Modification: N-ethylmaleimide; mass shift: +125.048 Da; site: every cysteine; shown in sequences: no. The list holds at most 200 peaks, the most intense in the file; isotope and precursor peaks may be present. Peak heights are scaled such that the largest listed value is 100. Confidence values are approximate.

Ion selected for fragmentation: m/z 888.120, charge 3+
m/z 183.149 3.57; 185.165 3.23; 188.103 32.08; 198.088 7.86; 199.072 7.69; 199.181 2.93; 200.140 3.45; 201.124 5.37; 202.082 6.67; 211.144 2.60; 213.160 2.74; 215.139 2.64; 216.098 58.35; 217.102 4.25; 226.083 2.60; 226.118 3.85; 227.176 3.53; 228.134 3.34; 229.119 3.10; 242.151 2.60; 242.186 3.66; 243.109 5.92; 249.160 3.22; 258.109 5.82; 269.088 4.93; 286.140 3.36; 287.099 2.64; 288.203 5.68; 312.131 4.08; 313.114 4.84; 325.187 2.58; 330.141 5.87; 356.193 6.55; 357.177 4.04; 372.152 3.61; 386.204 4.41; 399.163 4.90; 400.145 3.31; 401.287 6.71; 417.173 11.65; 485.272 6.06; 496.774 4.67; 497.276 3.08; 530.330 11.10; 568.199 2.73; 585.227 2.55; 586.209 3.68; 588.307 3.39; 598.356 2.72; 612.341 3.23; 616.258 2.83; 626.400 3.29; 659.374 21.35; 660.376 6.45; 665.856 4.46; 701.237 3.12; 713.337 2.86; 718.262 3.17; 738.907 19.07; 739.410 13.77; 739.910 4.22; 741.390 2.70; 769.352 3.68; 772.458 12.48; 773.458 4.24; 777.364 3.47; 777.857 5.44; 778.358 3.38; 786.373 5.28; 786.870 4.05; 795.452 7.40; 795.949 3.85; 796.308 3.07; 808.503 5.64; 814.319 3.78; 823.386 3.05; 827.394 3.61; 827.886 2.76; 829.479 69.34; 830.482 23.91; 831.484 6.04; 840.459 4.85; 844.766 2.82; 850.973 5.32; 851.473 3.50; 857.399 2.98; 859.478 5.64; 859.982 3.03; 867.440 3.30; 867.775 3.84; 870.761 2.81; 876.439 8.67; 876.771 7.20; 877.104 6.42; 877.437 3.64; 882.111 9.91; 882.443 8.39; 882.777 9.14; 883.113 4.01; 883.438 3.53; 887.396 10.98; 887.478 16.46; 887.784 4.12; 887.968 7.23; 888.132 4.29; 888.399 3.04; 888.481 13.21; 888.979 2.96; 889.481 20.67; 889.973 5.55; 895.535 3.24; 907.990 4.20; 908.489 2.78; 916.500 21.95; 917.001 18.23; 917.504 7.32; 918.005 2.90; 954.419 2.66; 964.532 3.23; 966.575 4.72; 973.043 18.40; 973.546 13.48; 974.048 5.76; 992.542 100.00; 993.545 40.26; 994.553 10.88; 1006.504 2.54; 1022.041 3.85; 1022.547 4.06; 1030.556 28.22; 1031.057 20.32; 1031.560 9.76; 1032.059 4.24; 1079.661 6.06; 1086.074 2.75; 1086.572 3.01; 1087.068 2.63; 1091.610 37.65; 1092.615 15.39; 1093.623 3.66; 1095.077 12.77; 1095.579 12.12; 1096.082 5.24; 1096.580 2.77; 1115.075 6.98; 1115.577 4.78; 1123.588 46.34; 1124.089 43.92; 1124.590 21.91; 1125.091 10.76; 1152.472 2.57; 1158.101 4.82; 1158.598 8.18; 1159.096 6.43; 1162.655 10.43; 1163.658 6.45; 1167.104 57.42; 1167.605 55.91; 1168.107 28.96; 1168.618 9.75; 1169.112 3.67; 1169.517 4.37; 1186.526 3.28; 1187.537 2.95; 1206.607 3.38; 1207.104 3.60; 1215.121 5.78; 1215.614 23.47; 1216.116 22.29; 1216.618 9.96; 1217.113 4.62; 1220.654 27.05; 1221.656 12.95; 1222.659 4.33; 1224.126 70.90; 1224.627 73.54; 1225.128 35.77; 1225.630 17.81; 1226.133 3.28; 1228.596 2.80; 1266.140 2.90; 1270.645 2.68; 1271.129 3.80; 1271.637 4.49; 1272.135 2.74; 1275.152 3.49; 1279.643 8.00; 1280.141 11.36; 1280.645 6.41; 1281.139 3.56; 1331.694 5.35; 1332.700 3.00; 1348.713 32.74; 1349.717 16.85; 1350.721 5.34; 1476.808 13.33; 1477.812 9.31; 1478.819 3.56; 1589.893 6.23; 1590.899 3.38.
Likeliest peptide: NTNSGEDINQLKQEVYGLEELLR
P(correct): 90%
Runners-up: none
Calculated monoisotopic mass: 2661.3246 Da; Intensity explained: 84%; Organism: Drosophila melanogaster; Neutral mass: 2661.338 Da; Order not shown by the fragments: N1-T2, L22-R23
Annotated peaks: 188.103 -> a2+ | 198.088 -> b2-H2O+ | 199.072 -> b2-NH3+ | 199.181 -> int. LL-CO | 200.140 -> int. IN-CO | 201.124 -> int. DI-CO | 202.082 -> int. NS | 216.098 -> b2+ | 217.102 -> b2+ isotope | 227.176 -> int. LL | 228.134 -> int. IN | 229.119 -> int. DI | 242.151 -> int. QL | 242.186 -> int. LK | 243.109 -> int. NQ | 258.109 -> int. QE | 288.203 -> y2+ | 312.131 -> b3-H2O+ | 313.114 -> b3-NH3+ | 330.141 -> b3+ | 356.193 -> int. INQ | 357.177 -> int. QEV | 386.204 -> int. KQE | 399.163 -> b4-H2O+ | 400.145 -> b4-NH3+ | 401.287 -> y3+ | 417.173 -> b4+ | 485.272 -> int. KQEV | 496.774 -> y8++ | 497.276 -> y8++ isotope | 530.330 -> y4+ | 585.227 -> b6-H2O+ | 586.209 -> b6-NH3+ | 659.374 -> y5+ | 660.376 -> y5+ isotope | 665.856 -> y11-H2O++ | 701.237 -> b7-NH3+ | 713.337 -> b13-NH3++ | 718.262 -> b7+ | 738.907 -> y12++ | 739.410 -> y12++ isotope | 739.910 -> y12++ 2nd isotope | 772.458 -> y6+ | 773.458 -> y6+ isotope | 777.364 -> b14-H2O++ | 777.857 -> b14-NH3++ | 778.358 -> b14-NH3++ isotope | 786.373 -> b14++ | 786.870 -> b14++ isotope | 795.452 -> y13++ | 795.949 -> y13++ isotope | 814.319 -> b8-NH3+ | 827.394 -> b15-NH3++ | 829.479 -> y7+ | 830.482 -> y7+ isotope | 831.484 -> y7+ 2nd isotope | 850.973 -> y14-NH3++ | 851.473 -> y14-NH3++ isotope | 859.478 -> y14++ | 859.982 -> y14++ isotope | 882.111 -> precursor-H2O+++ | 882.443 -> precursor-H2O+++ isotope | 882.777 -> precursor-H2O+++ 2nd isotope | 883.113 -> precursor-H2O+++ 3rd isotope | 907.990 -> y15-NH3++ | 908.489 -> y15-NH3++ isotope | 916.500 -> y15++ | 917.001 -> y15++ isotope | 917.504 -> y15++ 2nd isotope | 918.005 -> y15++ 3rd isotope | 964.532 -> y16-NH3++ | 973.043 -> y16++ | 973.546 -> y16++ isotope | 974.048 -> y16++ 2nd isotope | 992.542 -> y8+ | 993.545 -> y8+ isotope | 994.553 -> y8+ 2nd isotope | 1022.041 -> y17-NH3++ | 1022.547 -> y17-NH3++ isotope | 1030.556 -> y17++ | 1031.057 -> y17++ isotope | 1031.560 -> y17++ 2nd isotope | 1032.059 -> y17++ 3rd isotope | 1086.074 -> y18-H2O++ | 1086.572 -> y18-H2O++ isotope | 1087.068 -> y18-H2O++ 2nd isotope | 1091.610 -> y9+ | 1092.615 -> y9+ isotope | 1093.623 -> y9+ 2nd isotope | 1095.077 -> y18++ | 1095.579 -> y18++ isotope | 1096.082 -> y18++ 2nd isotope | 1096.580 -> y18++ 3rd isotope | 1115.075 -> y19-NH3++ | 1115.577 -> y19-NH3++ isotope | 1123.588 -> y19++ | 1124.089 -> y19++ isotope | 1124.590 -> y19++ 2nd isotope | 1125.091 -> y19++ 3rd isotope | 1158.101 -> y20-H2O++ | 1158.598 -> y20-NH3++ | 1159.096 -> y20-NH3++ isotope | 1167.104 -> y20++ | 1167.605 -> y20++ isotope | 1168.107 -> y20++ 2nd isotope | 1168.618 -> y20++ 3rd isotope | 1169.517 -> b11-NH3+ | 1186.526 -> b11+ | 1187.537 -> b11+ isotope | 1215.121 -> y21-H2O++ | 1215.614 -> y21-NH3++ | 1216.116 -> y21-NH3++ isotope | 1216.618 -> y21-NH3++ 2nd isotope | 1217.113 -> y21-NH3++ 3rd isotope | 1220.654 -> y10+ | 1221.656 -> y10+ isotope | 1222.659 -> y10+ 2nd isotope | 1224.126 -> y21++ | 1224.627 -> y21++ isotope | 1225.128 -> y21++ 2nd isotope | 1225.630 -> y21++ 3rd isotope | 1266.140 -> y22-NH3++ | 1331.694 -> y11-NH3+ | 1332.700 -> y11-NH3+ isotope | 1348.713 -> y11+ | 1349.717 -> y11+ isotope | 1350.721 -> y11+ 2nd isotope | 1476.808 -> y12+ | 1477.812 -> y12+ isotope | 1478.819 -> y12+ 2nd isotope | 1589.893 -> y13+ | 1590.899 -> y13+ isotope

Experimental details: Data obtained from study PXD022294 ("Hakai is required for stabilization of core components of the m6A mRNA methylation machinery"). Species: Drosophila melanogaster. Experimental condition: strain: S2R+; material: cells; genotype: control knockdown (lacZ dsRNA). Peptides were generated by digestion with trypsin. Instrument used: Q Exactive Plus. Fragmentation used: HCD.